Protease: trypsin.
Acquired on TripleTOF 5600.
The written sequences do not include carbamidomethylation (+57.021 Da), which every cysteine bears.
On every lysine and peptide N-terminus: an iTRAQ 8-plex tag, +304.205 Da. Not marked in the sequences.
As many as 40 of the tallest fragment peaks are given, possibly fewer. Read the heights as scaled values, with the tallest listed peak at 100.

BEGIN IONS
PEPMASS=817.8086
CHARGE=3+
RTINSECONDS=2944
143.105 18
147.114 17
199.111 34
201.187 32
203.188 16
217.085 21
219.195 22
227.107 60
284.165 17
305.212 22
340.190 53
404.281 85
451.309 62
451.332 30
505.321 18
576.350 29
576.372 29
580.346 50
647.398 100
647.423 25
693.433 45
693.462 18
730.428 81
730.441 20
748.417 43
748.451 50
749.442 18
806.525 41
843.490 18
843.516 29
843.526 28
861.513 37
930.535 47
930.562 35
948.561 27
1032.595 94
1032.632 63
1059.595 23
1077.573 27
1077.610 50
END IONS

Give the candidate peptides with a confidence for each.
  VTAATLSELSAAPELLEK: confident

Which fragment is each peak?
whole tag at 305.212, b1 at 404.281, b2 at 505.321, b3 at 576.372, b4 at 647.398, y3 at 693.433, b5-H2O at 730.441, b5 at 748.451, y4 at 806.525, y13-H2O++ at 843.490, b6-H2O at 843.526, b7-H2O at 930.562, b7 at 948.561, y6 at 1032.632, b8-H2O at 1059.595, b8 at 1077.610

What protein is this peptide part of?
Nicalin (Ahy_B03g068667, A0A445AAF9), residues 379 to 396; number of other genes with the same peptide: 1.

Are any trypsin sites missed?
No.

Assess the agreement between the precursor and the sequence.
Calculated m/z: 817.8104; error: -2.2 ppm.

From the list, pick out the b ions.
b1, b2, b3, b4, b5, b7 and b8.